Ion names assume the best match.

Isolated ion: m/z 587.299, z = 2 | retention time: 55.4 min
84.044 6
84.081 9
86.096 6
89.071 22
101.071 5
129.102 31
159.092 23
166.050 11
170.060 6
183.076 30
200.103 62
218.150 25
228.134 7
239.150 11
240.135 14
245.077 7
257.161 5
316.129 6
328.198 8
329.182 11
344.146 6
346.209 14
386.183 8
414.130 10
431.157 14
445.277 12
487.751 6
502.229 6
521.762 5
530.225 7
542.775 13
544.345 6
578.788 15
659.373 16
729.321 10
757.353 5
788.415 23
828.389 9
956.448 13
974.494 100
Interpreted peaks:
y2 +KA 218.150
y3 +Q 346.209
y4 +V 445.277
y5 +V 544.345
y6 +D 659.373
y7 +E 788.415
y8 +W 974.494
y8^2+ 487.751
b2 +AQ 200.103
b3 +W 386.183
b6 +EDV 729.321
b7 +V 828.389
b8 +Q 956.448
b9^2+ +K 542.775
y3-H2O 328.198
y3-NH3 329.182
b2-NH3 183.076
prec-NH3^2+ 578.788
int(VQ) 228.134
int(ED) 245.077
int(QK) 257.161
int(WE) 316.129
int(EDV) 344.146
int(WED) 431.157
int(WEDV) 530.225
Imm-E-H2O 84.044
Imm-K-NH3 84.081
Imm-Q 101.071
Imm-W 159.092
Peptide call: AQWEDVVQKA (confidence 99%)
Modifications: none
Formula: C52H80N14O17
Calculated monoisotopic mass: 1172.5826 Da
Intensity explained: 79%
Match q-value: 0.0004
Protein: Male-enhanced antigen 1 (MEA1, Q16626)
Measured neutral mass: 1172.583 Da
Residues the ladder does not order: A1-Q2

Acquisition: The sample was sourced from Homo sapiens. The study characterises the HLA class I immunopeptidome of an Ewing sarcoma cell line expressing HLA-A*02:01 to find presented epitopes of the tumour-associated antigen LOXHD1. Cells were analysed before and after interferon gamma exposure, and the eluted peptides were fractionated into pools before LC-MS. The sample: run type: fraction series; strain: SK-N-MC expressing HLA-A*02:01; material: cells; health: Ewing sarcoma; treatment: interferon gamma; dose: 100 IU/mL; time: 24 h; extract: HLA class I peptides (bb7.2 immunoprecipitation); fraction: 7. The analysis was done without digesting the sample with a protease. MS2 spectra: HCD, acquired on Orbitrap Fusion.